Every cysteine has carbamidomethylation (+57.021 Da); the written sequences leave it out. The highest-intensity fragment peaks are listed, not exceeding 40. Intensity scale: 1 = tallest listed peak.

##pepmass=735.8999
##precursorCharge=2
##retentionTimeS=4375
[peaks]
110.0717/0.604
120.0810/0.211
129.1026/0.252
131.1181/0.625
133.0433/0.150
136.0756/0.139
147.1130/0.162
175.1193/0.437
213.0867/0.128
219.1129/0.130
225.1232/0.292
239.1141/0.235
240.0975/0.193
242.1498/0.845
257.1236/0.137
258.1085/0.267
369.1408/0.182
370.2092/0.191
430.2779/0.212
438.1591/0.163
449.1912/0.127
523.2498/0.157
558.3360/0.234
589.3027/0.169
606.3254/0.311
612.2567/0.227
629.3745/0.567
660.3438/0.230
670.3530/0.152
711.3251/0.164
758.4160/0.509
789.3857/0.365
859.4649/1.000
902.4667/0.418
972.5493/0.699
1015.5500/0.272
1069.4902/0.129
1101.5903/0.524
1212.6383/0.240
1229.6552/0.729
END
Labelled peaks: 175.1193 = y1; 225.1232 = b2-NH3; 240.0975 = int(QE-H2O); 242.1498 = b2; 257.1236 = int(QQ); 258.1085 = int(QE); 370.2092 = b3; 430.2779 = y4; 558.3360 = y5; 606.3254 = y11-H2O 2+; 629.3745 = y6; 670.3530 = y12-H2O 2+; 758.4160 = y7; 859.4649 = y8; 972.5493 = y9; 1101.5903 = y10; 1229.6552 = y11
Putative peptide: LQQELTEAQAALR
Confidence: 0.99
Modifications: none
Formula: C62H107N19O22
Theoretical neutral mass: 1469.7838 Da
Error: +1.0 ppm
Bonds covered: 9 of 12
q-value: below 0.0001
Protein: Serine/threonine-protein kinase MRCK gamma (Cdc42bpg, Q80UW5)
Position in protein: 495-507
Organism: Mus musculus
Measured neutral mass: 1469.785 Da

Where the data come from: Sample source (organism): Mus musculus. Conditions of this sample: genotype: wild type. Cleaved with trypsin. Fragmentation by HCD.